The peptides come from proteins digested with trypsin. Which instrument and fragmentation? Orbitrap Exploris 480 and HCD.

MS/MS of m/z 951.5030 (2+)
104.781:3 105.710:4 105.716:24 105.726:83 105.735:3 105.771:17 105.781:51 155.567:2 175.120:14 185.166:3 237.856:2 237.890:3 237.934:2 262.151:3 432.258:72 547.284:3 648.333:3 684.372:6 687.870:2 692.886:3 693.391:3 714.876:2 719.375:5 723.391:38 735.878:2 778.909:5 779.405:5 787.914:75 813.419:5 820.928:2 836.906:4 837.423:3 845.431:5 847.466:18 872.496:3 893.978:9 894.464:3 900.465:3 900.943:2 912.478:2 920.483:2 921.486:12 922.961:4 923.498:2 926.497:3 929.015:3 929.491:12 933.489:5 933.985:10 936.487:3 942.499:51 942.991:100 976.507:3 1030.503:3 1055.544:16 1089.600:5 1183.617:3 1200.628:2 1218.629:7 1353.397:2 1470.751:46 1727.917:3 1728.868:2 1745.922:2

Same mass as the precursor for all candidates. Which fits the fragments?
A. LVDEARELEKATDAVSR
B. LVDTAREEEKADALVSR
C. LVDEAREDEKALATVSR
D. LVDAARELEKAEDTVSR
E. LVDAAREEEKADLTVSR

The answer is LVDEARELEKATDAVSR, option A.

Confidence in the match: 0.99
Matched peaks:
175.120,y1
262.151,y2
432.258,y4
547.284,y5
648.333,y6
719.375,y7
847.466,y8
976.507,y9
1089.600,y10
1218.629,y11
687.870,y12 2+
723.391,y13 2+
787.914,y14 2+
845.431,y15 2+
684.372,b6
813.419,b7
926.497,b8
1055.544,b9
1183.617,b10
1470.751,b13
735.878,b13 2+
820.928,b15 2+
1200.628,y11-H2O
714.876,y13-NH3 2+
778.909,y14-H2O 2+
779.405,y14-NH3 2+
836.906,y15-NH3 2+
185.166,a2
942.499,precursor-H2O 2+
942.991,precursor-NH3 2+